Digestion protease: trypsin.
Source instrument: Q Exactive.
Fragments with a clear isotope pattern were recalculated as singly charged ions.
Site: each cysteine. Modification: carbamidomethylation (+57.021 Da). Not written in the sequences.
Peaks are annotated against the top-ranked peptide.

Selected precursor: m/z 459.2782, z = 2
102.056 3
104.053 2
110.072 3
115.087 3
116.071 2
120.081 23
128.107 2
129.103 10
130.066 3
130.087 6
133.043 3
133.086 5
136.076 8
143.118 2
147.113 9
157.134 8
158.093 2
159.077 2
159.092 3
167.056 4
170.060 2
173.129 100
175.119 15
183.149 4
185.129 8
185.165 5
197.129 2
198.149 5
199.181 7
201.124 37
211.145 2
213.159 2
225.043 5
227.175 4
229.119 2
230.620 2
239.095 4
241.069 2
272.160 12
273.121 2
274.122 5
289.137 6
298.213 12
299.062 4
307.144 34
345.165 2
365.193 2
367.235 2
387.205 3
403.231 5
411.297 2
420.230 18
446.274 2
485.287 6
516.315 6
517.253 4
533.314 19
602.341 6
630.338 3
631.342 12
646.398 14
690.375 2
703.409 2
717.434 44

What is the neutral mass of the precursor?
Result 916.542 Da; calc: (m/z − 1.00728) × 2.

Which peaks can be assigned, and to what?
y1 147.11, y2 307.14, y3 420.23, y4 533.31, y5 646.40, y6 717.43, b2 201.12, b3 272.16, y1-H2O 129.10, y1-NH3 130.09, b4-H2O 367.24, a2 173.13, LA-CO internal 157.13, LA internal 185.13, LL-CO internal 199.18, LL internal 227.18, LC internal 274.12, LAL internal 298.21, LLC internal 387.21, LALL internal 411.30, imm C(cam) 133.04

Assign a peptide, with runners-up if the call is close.
SLALLLCK, probability 0.99

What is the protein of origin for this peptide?
Leucine-rich repeat protein (LRRP) (Tb05.3C6.260, Q582D8), residues 292 to 299.